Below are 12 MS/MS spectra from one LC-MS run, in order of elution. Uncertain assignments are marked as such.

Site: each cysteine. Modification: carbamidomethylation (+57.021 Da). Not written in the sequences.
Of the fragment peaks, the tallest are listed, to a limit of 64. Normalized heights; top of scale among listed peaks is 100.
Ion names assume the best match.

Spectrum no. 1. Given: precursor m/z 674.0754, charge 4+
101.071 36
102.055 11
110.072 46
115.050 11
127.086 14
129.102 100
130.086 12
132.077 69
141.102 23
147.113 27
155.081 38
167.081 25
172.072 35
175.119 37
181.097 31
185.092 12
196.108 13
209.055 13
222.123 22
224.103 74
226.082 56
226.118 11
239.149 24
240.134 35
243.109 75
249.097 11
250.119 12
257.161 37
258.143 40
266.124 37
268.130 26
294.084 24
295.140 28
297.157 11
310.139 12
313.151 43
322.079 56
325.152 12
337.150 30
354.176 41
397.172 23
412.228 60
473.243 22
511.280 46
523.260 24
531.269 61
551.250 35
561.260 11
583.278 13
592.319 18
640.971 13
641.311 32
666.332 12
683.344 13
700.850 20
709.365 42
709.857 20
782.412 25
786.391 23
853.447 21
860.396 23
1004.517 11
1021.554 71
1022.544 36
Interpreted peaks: 101.071 (Imm-Q); 102.055 (Imm-E); 110.072 (Imm-H); 129.102 (y1-H2O); 130.086 (y1-NH3); 147.113 (y1); 226.082 (b2-NH3); 226.118 (b4-NH3++); 243.109 (b2); 257.161 (y2-H2O); 258.143 (y2-NH3); 295.140 (internal PSQ-H2O); 313.151 (internal PSQ); 322.079 (internal PGS(+79.97)); 354.176 (b3-NH3); 412.228 (y3); 511.280 (y9++); 523.260 (y4-NH3); 583.278 (internal PSQVNG); 683.344 (b6); 709.365 (y13-H3PO4++); 782.412 (b7); 786.391 (y15-H3PO4++); 853.447 (y7); 1004.517 (y9-NH3); 1021.554 (y9)
Leading candidate: NQKPSQVNGAPGS(+79.97)PTEPAGQKQHQK
Match probability: 80%
Could also be: NQKPSQVNGAPGSPT(+79.97)EPAGQKQHQK, probability 5%
The peaks do not settle the modification site.

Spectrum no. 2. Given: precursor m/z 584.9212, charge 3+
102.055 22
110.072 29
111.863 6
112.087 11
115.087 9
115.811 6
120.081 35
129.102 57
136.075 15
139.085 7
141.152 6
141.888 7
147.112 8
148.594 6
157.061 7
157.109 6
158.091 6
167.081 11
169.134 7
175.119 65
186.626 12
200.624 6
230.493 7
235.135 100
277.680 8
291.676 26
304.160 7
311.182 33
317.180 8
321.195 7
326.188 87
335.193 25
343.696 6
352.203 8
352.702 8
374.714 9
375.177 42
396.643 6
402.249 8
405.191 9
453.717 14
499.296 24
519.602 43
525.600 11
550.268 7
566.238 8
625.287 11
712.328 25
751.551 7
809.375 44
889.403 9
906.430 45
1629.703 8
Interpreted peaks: 102.055 (Imm-E); 112.087 (Imm-R-NH3); 136.075 (Imm-Y); 148.594 (b2-NH3++); 157.109 (b2++); 158.091 (y1-NH3); 175.119 (y1); 200.624 (b3++); 235.135 (b4-H3PO4++); 291.676 (b5-H3PO4++); 304.160 (y2); 375.177 (b6-H3PO4++); 405.191 (y7++); 453.717 (y8++); 625.287 (y5); 712.328 (y6); 809.375 (y7); 889.403 (y8-NH3); 906.430 (y8)
Leading candidate: RRSS(+79.97)LS(+79.97)PPSSAYER
Match probability: 80%
Could also be: RRS(+79.97)SLS(+79.97)PPSSAYER, probability 20%
The peaks do not settle the modification site.

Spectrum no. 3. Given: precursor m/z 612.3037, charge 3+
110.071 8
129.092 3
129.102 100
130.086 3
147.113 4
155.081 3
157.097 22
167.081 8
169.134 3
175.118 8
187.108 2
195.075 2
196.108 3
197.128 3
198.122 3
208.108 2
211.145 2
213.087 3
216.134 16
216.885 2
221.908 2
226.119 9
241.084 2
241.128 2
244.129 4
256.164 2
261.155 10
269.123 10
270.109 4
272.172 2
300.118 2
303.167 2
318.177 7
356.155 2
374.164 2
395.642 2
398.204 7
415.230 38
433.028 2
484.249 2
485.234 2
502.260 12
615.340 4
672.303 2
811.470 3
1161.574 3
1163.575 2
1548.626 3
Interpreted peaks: 129.102 (a2); 130.086 (y1-NH3); 147.113 (y1); 155.081 (internal PG); 157.097 (b2); 169.134 (internal PV-CO); 187.108 (internal VS); 197.128 (internal PV); 198.122 (internal SK-H2O); 213.087 (internal PD); 216.134 (internal SK); 244.129 (y2-NH3); 256.164 (b3); 261.155 (y2); 269.123 (internal PGN); 300.118 (internal PDS); 303.167 (internal SSK); 318.177 (y3); 356.155 (internal SPGN); 398.204 (y4-NH3); 415.230 (y4); 484.249 (y5-H2O); 485.234 (y5-NH3); 502.260 (y5); 615.340 (y6); 811.470 (y8)
Leading candidate: VGVSSKPDSS(+79.97)PVLSPGNK
Match probability: 65%
Could also be: VGVSSKPDS(+79.97)SPVLSPGNK, probability 20%; VGVSS(+79.97)KPDSSPVLSPGNK, probability 5%; VGVS(+79.97)SKPDSSPVLSPGNK, probability 5%
The peaks do not settle the modification site.

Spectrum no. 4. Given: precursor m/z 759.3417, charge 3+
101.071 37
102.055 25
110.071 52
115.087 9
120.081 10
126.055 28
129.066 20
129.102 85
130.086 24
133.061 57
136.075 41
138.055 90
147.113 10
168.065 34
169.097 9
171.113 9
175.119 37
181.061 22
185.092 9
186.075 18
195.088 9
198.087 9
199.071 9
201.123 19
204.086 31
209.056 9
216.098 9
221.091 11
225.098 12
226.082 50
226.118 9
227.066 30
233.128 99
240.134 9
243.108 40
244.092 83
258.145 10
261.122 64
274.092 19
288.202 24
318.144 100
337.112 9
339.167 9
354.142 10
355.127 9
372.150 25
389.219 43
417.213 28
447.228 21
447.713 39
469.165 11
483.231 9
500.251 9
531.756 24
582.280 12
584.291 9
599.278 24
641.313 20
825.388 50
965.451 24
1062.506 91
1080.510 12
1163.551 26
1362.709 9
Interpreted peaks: 101.071 (Imm-Q); 110.071 (Imm-H); 136.075 (Imm-Y); 175.119 (y1); 216.098 (a2); 226.082 (b2-H2O); 227.066 (b2-NH3); 240.134 (internal GVT-H2O); 244.092 (b2); 258.145 (internal GVT); 318.144 (internal PYG); 354.142 (b3-H2O); 355.127 (b3-NH3); 372.150 (b3); 417.213 (internal PYGV); 447.228 (y4); 447.713 (y9-H3PO4++); 469.165 (b4-NH3); 483.231 (y10-H3PO4++); 531.756 (y11-H3PO4++); 582.280 (y12-H3PO4++); 584.291 (y5); 599.278 (b5); 641.313 (y6); 825.388 (y8); 965.451 (y10-H3PO4); 1062.506 (y11-H3PO4); 1163.551 (y12-H3PO4)
Leading candidate: DQQNLPYGVTPAS(+79.97)PSGHSQGR
Match probability: 99%
Could also be: none found
Mods: phosphorylation on S13 | Stretches of unproven order: D1-Q2, N4-L5, P6-S13, P14-S15, S18-G20

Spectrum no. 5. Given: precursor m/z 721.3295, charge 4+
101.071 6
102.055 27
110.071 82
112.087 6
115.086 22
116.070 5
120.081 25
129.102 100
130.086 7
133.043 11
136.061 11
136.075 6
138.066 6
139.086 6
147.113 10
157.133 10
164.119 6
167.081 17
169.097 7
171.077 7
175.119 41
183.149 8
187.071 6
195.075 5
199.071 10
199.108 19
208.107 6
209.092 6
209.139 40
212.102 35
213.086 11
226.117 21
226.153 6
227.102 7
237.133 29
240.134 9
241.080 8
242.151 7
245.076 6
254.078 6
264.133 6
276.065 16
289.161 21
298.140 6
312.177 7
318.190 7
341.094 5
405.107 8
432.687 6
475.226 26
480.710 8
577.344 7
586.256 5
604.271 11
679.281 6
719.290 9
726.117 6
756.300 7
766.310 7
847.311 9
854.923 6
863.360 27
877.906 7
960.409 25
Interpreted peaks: 102.055 (Imm-E); 110.071 (Imm-H); 112.087 (Imm-R-NH3); 133.043 (Imm-C(cam)); 175.119 (y1); 209.139 (a2); 237.133 (b2); 318.190 (b3-H2O); 480.710 (y9++); 577.344 (b6); 679.281 (y6); 766.310 (y7); 863.360 (y8); 960.409 (y9)
Leading candidate: HVVLGAIENKVES(+79.97)KGNS(+79.97)PPSSGEACR
Match probability: 90%
Could also be: none found
Mods: phosphorylation on S13 and phosphorylation on S17 | Stretches of unproven order: H1-V2, V3-A6, I7-S17, S21-C25

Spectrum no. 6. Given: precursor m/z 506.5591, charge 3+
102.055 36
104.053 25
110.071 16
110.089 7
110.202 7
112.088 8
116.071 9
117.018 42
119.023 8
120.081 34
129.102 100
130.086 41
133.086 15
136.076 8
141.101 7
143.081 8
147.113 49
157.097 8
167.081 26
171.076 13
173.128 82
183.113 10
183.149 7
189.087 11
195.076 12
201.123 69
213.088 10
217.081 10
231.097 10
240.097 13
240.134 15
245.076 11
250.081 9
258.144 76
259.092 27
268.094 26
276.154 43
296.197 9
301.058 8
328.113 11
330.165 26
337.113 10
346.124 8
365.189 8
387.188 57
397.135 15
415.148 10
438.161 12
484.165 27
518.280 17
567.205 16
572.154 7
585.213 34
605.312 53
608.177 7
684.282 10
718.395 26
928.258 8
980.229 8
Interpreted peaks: 102.055 (Imm-E); 129.102 (y1-H2O); 130.086 (y1-NH3); 147.113 (y1); 171.076 (b2-H2O); 189.087 (b2); 258.144 (y2-H2O); 276.154 (y2); 328.113 (internal TDE-H2O); 330.165 (internal SLE); 346.124 (internal TDE); 387.188 (y3-H2O); 518.280 (y4); 572.154 (b5); 605.312 (y5); 718.395 (y6)
Leading candidate: TSS(+79.97)TDEVLSLEEK
Match probability: 50%
Could also be: TS(+79.97)STDEVLSLEEK, probability 25%; TSST(+79.97)DEVLSLEEK, probability 20%
The peaks do not settle the modification site.

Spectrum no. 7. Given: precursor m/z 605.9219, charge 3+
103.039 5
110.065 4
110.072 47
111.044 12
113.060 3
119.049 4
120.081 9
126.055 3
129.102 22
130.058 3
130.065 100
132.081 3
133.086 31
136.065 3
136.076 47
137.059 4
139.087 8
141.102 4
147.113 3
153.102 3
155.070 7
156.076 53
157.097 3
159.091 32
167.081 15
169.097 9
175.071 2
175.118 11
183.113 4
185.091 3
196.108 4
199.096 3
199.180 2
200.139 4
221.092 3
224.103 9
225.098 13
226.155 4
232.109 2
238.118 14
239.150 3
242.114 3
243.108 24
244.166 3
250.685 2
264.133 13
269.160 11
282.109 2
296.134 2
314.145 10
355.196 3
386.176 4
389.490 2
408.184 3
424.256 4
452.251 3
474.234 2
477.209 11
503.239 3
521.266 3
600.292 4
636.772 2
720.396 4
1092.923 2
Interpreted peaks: 110.072 (Imm-H); 136.076 (Imm-Y); 141.102 (internal PA-CO); 156.076 (y1); 157.097 (internal PS-CO); 159.091 (Imm-W); 167.081 (internal PS-H2O); 169.097 (internal PA); 183.113 (b2-NH3); 185.091 (internal PS); 200.139 (b2); 224.103 (internal PSG-H2O); 225.098 (y2-H2O); 242.114 (internal PSG); 243.108 (y2); 269.160 (b3-H3PO4); 296.134 (y3-H2O); 314.145 (y3); 355.196 (internal PSGL); 452.251 (internal PPSGL); 477.209 (y4); 720.396 (b8-H3PO4)
Leading candidate: KAS(+79.97)PPSGLWS(+79.97)PAYASH
Match probability: 80%
Could also be: KASPPS(+79.97)GLWS(+79.97)PAYASH, probability 10%
The peaks do not settle the modification site.

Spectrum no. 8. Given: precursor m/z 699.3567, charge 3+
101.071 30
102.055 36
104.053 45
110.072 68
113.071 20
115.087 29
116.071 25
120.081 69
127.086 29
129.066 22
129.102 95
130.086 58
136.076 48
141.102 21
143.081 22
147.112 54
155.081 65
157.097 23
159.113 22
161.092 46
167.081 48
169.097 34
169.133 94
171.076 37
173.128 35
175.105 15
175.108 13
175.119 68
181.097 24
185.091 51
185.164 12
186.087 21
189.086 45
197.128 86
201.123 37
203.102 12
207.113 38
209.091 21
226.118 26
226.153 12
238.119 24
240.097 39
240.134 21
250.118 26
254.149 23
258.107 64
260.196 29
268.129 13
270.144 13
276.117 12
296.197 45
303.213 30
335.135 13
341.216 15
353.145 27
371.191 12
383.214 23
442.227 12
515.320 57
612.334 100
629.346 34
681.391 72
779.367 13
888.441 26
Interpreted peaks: 129.102 (y1-H2O); 130.086 (y1-NH3); 147.112 (y1); 161.092 (a2); 171.076 (b2-H2O); 189.086 (b2); 201.123 (y4-NH3++); 258.107 (b3-H2O); 260.196 (y2); 276.117 (b3); 296.197 (internal PVV); 371.191 (b4-H2O); 442.227 (b5-H2O); 515.320 (y5); 681.391 (y7-H3PO4); 779.367 (y7)
Leading candidate: TSSLAPVVGTTTTTPS(+79.97)PSAIK
Match probability: 85%
Could also be: none found
Mods: phosphorylation on S16 | Stretches of unproven order: T1-S2, L4-T14, P15-S16, P17-A19

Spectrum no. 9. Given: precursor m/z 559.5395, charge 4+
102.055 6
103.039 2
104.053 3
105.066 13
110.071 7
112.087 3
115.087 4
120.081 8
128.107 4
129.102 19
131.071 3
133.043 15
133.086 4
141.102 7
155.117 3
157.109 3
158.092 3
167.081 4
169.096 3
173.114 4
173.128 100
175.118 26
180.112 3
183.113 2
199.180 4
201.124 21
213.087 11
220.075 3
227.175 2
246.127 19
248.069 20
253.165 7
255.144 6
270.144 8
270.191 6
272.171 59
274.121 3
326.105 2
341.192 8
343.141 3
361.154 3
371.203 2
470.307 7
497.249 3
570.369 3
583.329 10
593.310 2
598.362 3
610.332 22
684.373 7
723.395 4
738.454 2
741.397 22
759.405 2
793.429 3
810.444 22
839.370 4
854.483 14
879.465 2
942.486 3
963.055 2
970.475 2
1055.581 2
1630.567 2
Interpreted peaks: 112.087 (Imm-R-NH3); 133.043 (Imm-C(cam)); 157.109 (y1-H2O); 158.092 (y1-NH3); 173.128 (a2); 175.118 (y1); 183.113 (b2-H2O); 199.180 (internal LL-CO); 201.124 (b2); 213.087 (internal PD); 220.075 (internal SC-CO); 227.175 (internal LL); 246.127 (internal CI-CO); 248.069 (internal SC); 255.144 (y2-NH3); 270.191 (internal LR); 272.171 (y2); 274.121 (internal CI); 341.192 (y3-H3PO4); 343.141 (internal ISC-H2O); 361.154 (internal ISC); 371.203 (y8-H3PO4++); 470.307 (b4); 497.249 (internal RQPD); 570.369 (a5); 583.329 (y6-H3PO4); 598.362 (b5); 684.373 (y7-H3PO4); 741.397 (y8-H3PO4); 810.444 (b7); 839.370 (y8); 854.483 (y9-H3PO4)
Leading candidate: SLLRQPDISCILGTGGKS(+79.97)PR
Match probability: 99%
Could also be: none found
Mods: phosphorylation on S18 | Stretches of unproven order: S1-L2, L3-R4, P6-D7, I8-L12, G13-S18

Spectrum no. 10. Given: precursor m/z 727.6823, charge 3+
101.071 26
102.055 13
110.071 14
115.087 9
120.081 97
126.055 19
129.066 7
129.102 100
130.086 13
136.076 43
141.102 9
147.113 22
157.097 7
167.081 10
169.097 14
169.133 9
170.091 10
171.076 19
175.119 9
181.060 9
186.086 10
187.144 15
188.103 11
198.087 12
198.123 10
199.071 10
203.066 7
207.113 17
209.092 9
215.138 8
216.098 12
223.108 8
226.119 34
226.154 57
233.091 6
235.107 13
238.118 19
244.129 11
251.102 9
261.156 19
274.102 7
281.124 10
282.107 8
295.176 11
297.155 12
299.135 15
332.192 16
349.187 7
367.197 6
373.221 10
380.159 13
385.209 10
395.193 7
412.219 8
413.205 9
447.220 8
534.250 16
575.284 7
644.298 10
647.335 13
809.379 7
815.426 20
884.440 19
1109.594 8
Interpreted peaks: 101.071 (a1); 120.081 (Imm-F); 129.102 (y1-H2O); 130.086 (y1-NH3); 136.076 (Imm-Y); 141.102 (internal PA-CO); 147.113 (y1); 169.097 (internal PA); 186.086 (internal AN); 187.144 (internal TL-CO); 188.103 (a2); 198.087 (b2-H2O); 199.071 (b2-NH3); 203.066 (internal SD); 207.113 (internal SF-CO); 215.138 (internal TL); 216.098 (b2); 223.108 (internal YS-CO); 226.154 (internal PK); 233.091 (internal YS-H2O); 235.107 (internal SF); 244.129 (y2-NH3); 251.102 (internal YS); 261.156 (y2); 274.102 (internal SDA); 299.135 (b3-H2O); 332.192 (y3); 373.221 (internal FPK); 412.219 (b4-H2O); 413.205 (b4-NH3); 447.220 (y4); 534.250 (y5); 575.284 (b5-H2O); 647.335 (y6); 809.379 (b7-H2O); 815.426 (y8); 884.440 (y9-H3PO4); 1109.594 (y11-H3PO4)
Leading candidate: QSTLYSFFPKS(+79.97)PALSDANK
Match probability: 95%
Could also be: none found
Mods: phosphorylation on S11 | Stretches of unproven order: Q1-S2, T3-S11, P12-A13

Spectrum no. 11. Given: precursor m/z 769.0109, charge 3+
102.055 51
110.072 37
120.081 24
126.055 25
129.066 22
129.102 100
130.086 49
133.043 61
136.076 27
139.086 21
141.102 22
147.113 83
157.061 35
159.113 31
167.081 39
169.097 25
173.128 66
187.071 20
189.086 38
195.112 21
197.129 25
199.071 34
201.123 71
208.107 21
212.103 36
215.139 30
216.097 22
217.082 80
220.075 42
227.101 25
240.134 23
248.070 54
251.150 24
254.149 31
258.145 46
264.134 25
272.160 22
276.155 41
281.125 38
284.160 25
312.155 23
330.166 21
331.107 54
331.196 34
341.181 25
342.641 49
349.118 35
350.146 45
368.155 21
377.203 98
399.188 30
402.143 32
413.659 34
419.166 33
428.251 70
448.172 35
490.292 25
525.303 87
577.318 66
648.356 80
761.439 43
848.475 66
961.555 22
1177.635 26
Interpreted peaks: 102.055 (Imm-E); 129.102 (y1-H2O); 130.086 (y1-NH3); 133.043 (a1); 147.113 (y1); 216.097 (internal AGS); 220.075 (a2); 248.070 (b2); 254.149 (internal SLA-H2O); 258.145 (y2-H2O); 272.160 (internal SLA); 276.155 (y2); 312.155 (internal SEL-H2O); 330.166 (internal SEL); 331.107 (b3-H2O); 349.118 (b3); 377.203 (y3); 402.143 (b4-H2O); 577.318 (y5); 648.356 (y6); 761.439 (y7); 848.475 (y8); 961.555 (y9); 1177.635 (y11)
Leading candidate: CSTAGSS(+79.97)PNSVSELSLASLTEK
Match probability: 60%
Could also be: CSTAGSSPNS(+79.97)VSELSLASLTEK, probability 25%; CSTAGS(+79.97)SPNSVSELSLASLTEK, probability 15%
The peaks do not settle the modification site.

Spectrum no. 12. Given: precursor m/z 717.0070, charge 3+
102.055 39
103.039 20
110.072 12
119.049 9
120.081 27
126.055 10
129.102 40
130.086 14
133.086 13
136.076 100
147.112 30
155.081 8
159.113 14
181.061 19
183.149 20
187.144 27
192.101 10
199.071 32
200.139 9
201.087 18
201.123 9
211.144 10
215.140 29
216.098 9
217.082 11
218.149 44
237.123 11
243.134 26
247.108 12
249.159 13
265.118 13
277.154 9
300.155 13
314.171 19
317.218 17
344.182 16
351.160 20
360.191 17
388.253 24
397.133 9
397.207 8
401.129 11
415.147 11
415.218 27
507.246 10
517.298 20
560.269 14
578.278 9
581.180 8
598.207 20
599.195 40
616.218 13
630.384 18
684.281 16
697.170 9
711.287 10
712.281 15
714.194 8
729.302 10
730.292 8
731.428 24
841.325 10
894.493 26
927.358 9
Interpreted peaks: 102.055 (Imm-E); 129.102 (y1-H2O); 130.086 (y1-NH3); 136.076 (Imm-Y); 147.112 (y1); 159.113 (y3++); 199.071 (b2-NH3); 200.139 (y2-H2O); 201.123 (y2-NH3); 216.098 (b2); 218.149 (y2); 300.155 (internal EAV); 314.171 (internal IEA); 317.218 (y3); 344.182 (internal TIE); 388.253 (y4); 415.147 (b4-NH3); 415.218 (internal TIEA); 507.246 (internal YTIE); 517.298 (y5); 616.218 (b6-H3PO4); 630.384 (y6); 697.170 (b6-NH3); 714.194 (b6); 729.302 (b7-H3PO4); 731.428 (y7); 894.493 (y8)
Leading candidate: QSSES(+79.97)DIESVIYTIEAVAK
Match probability: 70%
Could also be: QSS(+79.97)ESDIESVIYTIEAVAK, probability 15%; QSSESDIES(+79.97)VIYTIEAVAK, probability 10%
The peaks do not settle the modification site.

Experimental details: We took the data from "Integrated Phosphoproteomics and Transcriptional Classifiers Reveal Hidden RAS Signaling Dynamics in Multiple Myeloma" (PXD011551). Organism(s): Homo sapiens. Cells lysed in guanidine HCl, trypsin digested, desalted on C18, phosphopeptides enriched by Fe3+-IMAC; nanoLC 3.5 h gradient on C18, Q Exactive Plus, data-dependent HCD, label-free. Sample details: health: multiple myeloma; strain: MM.1S; extract: phosphopeptide enrichment (Fe3+-IMAC). Digestion of the proteins employed trypsin. Spectra were acquired by HCD fragmentation; the instrument was Q Exactive Plus.